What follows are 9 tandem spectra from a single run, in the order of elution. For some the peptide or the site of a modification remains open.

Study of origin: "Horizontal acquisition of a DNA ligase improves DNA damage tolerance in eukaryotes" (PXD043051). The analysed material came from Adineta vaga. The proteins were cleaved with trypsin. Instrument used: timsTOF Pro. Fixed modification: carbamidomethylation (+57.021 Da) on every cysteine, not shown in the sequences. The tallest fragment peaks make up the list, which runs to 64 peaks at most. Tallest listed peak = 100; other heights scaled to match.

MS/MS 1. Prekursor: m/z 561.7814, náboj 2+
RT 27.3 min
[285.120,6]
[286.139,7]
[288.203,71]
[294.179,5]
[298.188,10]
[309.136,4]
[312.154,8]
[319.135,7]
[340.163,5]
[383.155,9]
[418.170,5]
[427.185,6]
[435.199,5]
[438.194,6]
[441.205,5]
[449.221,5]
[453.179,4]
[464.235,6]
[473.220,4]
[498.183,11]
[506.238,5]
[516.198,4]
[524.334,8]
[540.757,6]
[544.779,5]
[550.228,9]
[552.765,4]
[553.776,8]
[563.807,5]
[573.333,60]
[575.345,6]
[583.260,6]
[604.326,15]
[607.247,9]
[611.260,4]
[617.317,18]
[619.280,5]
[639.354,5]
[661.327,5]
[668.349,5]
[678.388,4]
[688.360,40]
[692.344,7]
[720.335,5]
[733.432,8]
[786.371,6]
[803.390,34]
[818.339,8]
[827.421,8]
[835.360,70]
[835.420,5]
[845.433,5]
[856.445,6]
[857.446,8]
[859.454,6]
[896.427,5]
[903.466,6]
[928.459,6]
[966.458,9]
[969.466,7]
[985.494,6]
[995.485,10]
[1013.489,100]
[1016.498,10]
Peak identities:
- y2, 288.20
- y5, 573.33
- y6, 688.36
- y7, 803.39
- y9, 985.49
- b4, 435.20
- b5, 550.23
- b6, 607.25
- b7, 720.34
- b8, 835.36
- y7-NH3, 786.37
- int DGL, 286.14
ID: HT(-18.01)VDDGLDLR
Probability: 85%
Competing matches: another sequence or form - 15%

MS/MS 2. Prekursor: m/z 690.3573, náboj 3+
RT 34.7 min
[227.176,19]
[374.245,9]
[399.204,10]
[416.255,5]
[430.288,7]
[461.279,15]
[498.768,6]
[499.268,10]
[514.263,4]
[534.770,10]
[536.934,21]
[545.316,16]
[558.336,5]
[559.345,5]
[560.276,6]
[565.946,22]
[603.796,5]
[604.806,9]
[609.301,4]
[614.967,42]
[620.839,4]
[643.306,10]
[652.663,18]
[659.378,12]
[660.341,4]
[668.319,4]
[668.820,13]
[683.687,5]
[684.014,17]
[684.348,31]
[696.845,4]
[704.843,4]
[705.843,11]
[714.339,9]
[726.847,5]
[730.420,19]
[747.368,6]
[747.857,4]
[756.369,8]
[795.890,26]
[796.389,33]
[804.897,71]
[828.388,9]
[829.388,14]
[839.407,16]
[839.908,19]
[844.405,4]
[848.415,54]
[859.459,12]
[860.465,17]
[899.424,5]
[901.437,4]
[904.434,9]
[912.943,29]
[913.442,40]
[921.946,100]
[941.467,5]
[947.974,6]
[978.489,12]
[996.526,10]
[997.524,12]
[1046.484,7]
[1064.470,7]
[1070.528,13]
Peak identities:
- b4, 514.26
- b5, 643.31
- b6, 714.34
- b7, 828.39
- b8, 941.47
- b10++, 603.80
- b11++, 668.32
- b14++, 804.90
- b16++, 904.43
- b14-H2O++, 795.89
- precursor-H2O+++, 683.69
- precursor-NH3+++, 684.01
- b11++ 13C, 668.82
- precursor-NH3+++ 13C, 684.35
- b14-H2O++ 13C, 796.39
- b7 13C, 829.39
ID: RDLEEANLQHEATTAQLK at M+2
Probability: 98%

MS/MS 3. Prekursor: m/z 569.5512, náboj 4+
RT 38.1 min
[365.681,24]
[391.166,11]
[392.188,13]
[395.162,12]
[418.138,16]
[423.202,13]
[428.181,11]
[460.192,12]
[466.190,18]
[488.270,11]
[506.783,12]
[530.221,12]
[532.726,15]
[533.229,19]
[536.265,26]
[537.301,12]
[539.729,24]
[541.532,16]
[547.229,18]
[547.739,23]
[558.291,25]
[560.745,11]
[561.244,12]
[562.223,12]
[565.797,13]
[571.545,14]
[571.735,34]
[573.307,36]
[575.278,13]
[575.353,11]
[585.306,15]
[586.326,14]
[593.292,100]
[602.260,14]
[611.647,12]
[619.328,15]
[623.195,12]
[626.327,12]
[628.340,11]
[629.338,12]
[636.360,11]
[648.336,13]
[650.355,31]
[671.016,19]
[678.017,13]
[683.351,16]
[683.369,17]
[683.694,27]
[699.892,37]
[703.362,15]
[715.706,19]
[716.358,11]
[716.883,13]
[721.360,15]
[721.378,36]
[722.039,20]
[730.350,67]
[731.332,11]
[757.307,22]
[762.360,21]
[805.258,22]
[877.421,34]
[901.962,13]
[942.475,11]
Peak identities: nothing assigned
ID: no reliable match

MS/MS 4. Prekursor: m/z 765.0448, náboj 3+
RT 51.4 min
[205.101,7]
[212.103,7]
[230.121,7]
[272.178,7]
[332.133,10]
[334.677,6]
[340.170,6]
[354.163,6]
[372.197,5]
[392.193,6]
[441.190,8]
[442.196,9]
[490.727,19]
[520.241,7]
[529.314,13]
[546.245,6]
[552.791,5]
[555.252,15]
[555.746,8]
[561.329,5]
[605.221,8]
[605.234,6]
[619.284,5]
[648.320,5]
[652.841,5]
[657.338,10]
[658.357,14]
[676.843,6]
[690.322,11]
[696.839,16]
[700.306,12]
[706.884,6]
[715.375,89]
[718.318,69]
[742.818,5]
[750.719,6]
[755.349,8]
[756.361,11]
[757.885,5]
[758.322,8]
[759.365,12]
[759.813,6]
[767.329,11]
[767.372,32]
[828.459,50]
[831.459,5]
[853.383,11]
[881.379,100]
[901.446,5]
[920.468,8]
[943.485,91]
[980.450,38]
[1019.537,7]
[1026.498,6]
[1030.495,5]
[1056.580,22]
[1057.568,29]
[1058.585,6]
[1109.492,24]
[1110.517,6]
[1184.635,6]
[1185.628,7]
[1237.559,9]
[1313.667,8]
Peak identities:
- y4, 529.31
- y5, 658.36
- y6, 715.38
- y7, 828.46
- y8, 943.49
- y9, 1056.58
- y10, 1184.64
- y11, 1313.67
- y11++, 657.34
- y12++, 706.88
- b3, 332.13
- b6, 605.23
- b7, 718.32
- b8, 881.38
- b8++, 441.19
- b9, 980.45
- b9++, 490.73
- b10, 1109.49
- b10++, 555.25
- b11, 1237.56
- b11++, 619.28
- b7-H2O, 700.31
- b10-H2O++, 546.25
- a7, 690.32
- a8, 853.38
- precursor-NH3+++, 759.37
- int YVEQ, 520.24
- y10 13C, 1185.63
ID: HPD(-18.01)ADSLYVEQIDLGEEKPR
Probability: 35%
Competing matches: HPDADS(-18.01)LYVEQIDLGEEKPR - 30%; HPDAD(-18.01)SLYVEQIDLGEEKPR - 20%; another sequence or form - 15%
The fragments leave the site open.

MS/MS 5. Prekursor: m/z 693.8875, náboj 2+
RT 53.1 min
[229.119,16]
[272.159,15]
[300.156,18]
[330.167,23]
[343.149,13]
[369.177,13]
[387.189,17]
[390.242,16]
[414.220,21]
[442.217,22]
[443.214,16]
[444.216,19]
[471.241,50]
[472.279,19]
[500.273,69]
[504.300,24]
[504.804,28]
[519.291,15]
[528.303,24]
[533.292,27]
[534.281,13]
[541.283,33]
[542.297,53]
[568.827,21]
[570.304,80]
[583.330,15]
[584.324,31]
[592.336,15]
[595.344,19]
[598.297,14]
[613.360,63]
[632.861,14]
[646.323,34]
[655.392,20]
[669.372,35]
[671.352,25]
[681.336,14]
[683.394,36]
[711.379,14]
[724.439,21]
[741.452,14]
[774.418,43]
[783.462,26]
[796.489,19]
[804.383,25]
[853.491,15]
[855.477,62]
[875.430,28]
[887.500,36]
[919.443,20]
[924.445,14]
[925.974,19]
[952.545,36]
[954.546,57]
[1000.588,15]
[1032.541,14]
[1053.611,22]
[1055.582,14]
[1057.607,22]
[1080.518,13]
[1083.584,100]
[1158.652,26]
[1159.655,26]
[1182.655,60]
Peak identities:
- y6, 646.32
- y7, 774.42
- y8, 887.50
- y9, 1000.59
- y10, 1057.61
- y11, 1158.65
- b2, 229.12
- b3, 330.17
- b4, 387.19
- b5, 500.27
- b6, 613.36
- b7, 741.45
- b9, 952.55
- b10, 1083.58
- b10++, 542.30
- b11, 1182.66
- b4-H2O, 369.18
- b6-H2O, 595.34
- b10-H2O++, 533.29
- a5, 472.28
- int TGI, 272.16
- int KPNM, 471.24
- int PNMVV, 541.28
- y11 13C, 1159.66
ID: VETGILKPNMVVS
Probability: 99%

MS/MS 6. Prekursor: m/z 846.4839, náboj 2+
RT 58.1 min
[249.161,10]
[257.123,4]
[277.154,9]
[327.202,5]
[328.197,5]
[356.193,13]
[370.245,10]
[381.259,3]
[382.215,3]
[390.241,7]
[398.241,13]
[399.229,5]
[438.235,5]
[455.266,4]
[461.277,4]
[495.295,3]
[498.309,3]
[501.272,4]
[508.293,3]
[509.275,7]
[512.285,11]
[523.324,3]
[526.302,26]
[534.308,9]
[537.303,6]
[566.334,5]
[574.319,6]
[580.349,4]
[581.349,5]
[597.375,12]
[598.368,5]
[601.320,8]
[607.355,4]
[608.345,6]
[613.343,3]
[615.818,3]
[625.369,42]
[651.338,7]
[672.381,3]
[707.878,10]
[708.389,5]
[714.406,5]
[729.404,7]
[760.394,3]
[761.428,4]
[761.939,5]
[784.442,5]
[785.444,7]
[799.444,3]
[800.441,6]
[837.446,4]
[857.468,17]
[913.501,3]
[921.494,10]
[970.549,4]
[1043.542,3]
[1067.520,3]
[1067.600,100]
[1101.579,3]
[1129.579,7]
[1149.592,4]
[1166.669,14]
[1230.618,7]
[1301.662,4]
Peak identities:
- y6, 672.38
- y7, 729.40
- y8, 800.44
- y9, 857.47
- y10, 970.55
- y11, 1067.60
- y11++, 534.31
- y12, 1166.67
- y16++, 761.43
- b4, 327.20
- b5, 398.24
- b6, 526.30
- b7, 625.37
- b6-H2O, 508.29
- b6-NH3, 509.28
- b7-H2O, 607.36
- b7-NH3, 608.35
- a5, 370.25
- a7, 597.38
- int GAQ, 257.12
- int VGAQ, 356.19
- int PLGAGV, 495.30
ID: GIVGAQVPLGAGVAFAHK
Probability: 99%

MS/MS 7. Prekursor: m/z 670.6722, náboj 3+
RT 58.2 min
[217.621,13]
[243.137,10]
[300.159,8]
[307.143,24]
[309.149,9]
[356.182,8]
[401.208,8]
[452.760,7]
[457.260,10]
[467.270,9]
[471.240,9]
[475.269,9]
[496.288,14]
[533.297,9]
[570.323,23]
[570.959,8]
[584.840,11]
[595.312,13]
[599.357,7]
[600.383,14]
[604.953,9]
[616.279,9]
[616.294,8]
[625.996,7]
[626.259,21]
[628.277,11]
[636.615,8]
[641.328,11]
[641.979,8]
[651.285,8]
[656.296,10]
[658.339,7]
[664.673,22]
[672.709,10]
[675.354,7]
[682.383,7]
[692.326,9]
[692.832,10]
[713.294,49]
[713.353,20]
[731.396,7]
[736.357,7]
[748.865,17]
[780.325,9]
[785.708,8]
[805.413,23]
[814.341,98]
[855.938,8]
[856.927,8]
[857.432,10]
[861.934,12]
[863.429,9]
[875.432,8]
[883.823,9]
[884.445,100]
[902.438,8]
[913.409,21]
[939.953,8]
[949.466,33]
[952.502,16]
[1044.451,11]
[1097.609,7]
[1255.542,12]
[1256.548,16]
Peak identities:
- y2, 307.14
- y5, 626.26
- y6, 713.29
- y7, 814.34
- y8, 913.41
- y9, 1044.45
- y11, 1255.54
- y11++, 628.28
- y12++, 692.33
- y13++, 748.87
- y14++, 805.41
- y15++, 855.94
- y15+++, 570.96
- y16++, 884.45
- b2, 243.14
- b3, 300.16
- b4, 401.21
- b10, 1097.61
- y16-H2O++, 875.43
- y17-H2O++, 939.95
- b9-NH3++, 475.27
- precursor-H2O+++, 664.67
- int KPNM, 471.24
- y12++ 13C, 692.83
- y11 13C, 1256.55
ID: LEGTLLKPNMVTSGFDCK
Probability: 99%

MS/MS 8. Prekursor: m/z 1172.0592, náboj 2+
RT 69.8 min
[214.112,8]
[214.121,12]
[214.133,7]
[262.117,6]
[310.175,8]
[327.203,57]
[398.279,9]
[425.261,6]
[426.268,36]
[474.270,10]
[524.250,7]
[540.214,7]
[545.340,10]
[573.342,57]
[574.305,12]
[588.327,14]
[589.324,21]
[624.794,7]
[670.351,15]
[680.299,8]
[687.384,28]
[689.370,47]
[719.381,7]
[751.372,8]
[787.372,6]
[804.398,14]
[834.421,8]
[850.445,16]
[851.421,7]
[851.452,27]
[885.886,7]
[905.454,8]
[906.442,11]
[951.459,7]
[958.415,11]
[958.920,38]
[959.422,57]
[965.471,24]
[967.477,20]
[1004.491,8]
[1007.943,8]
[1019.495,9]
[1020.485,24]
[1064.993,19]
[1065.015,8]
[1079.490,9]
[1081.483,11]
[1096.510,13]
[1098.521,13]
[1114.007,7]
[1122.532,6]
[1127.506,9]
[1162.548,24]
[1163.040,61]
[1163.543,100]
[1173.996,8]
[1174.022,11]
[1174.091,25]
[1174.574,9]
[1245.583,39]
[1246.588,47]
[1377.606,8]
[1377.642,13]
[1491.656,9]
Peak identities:
- y3, 425.26
- y4, 588.33
- y5, 689.37
- y6, 804.40
- y7, 905.45
- y8, 1020.49
- y10, 1246.59
- y11, 1377.61
- y15++, 958.92
- y17++, 1064.99
- b2, 214.12
- b3, 327.20
- b4, 426.27
- b5, 573.34
- b6, 687.38
- b7, 850.45
- b8, 965.47
- b9, 1096.51
- y6-NH3, 787.37
- y11-H2O++, 680.30
- b3-NH3, 310.18
- b6-NH3, 670.35
- b9-NH3, 1079.49
- a4, 398.28
- precursor-H2O++, 1162.55
- precursor-NH3++, 1163.04
- int FN, 262.12
- int NIVF, 474.27
- int VFNY, 524.25
- int FNYD, 540.21
- b7 13C, 851.45
- y15++ 13C, 959.42
- precursor-NH3++ 13C, 1163.54
ID: VNIVFNYDMPEDTDTYLHR at M+1
Probability: 90%

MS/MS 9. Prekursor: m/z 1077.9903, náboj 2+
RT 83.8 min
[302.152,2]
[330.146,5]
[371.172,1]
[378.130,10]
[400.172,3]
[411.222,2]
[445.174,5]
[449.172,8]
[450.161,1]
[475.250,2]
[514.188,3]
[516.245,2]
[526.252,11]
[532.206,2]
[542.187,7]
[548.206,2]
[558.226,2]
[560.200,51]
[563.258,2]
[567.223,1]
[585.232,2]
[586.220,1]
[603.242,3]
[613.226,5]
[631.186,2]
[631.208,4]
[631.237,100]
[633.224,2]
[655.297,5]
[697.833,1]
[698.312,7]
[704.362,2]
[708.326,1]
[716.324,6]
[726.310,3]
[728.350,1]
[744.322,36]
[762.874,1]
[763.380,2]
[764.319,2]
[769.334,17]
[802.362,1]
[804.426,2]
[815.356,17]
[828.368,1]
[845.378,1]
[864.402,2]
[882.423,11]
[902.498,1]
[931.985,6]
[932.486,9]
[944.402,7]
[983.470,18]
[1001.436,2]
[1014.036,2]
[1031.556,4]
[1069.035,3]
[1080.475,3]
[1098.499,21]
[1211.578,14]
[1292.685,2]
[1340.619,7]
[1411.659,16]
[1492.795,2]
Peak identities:
- y3, 411.22
- y4, 526.25
- y5, 655.30
- y6, 769.33
- y7, 882.42
- y8, 983.47
- y9, 1098.50
- y10, 1211.58
- y11, 1340.62
- y12, 1411.66
- y13++, 762.87
- b3, 330.15
- b4, 445.17
- b5, 560.20
- b6, 631.24
- b7, 744.32
- b8, 815.36
- b9, 944.40
- y7-H2O, 864.40
- y9-H2O, 1080.48
- b5-H2O, 542.19
- b6-H2O, 613.23
- b7-H2O, 726.31
- a3, 302.15
- a5, 532.21
- a6, 603.24
- a7, 716.32
- int FDD, 378.13
- y13++ 13C, 763.38
ID: Q(-17.03)AFDDAIAELDTLNEDTYK
Probability: 70%
Competing matches: another sequence or form - 30%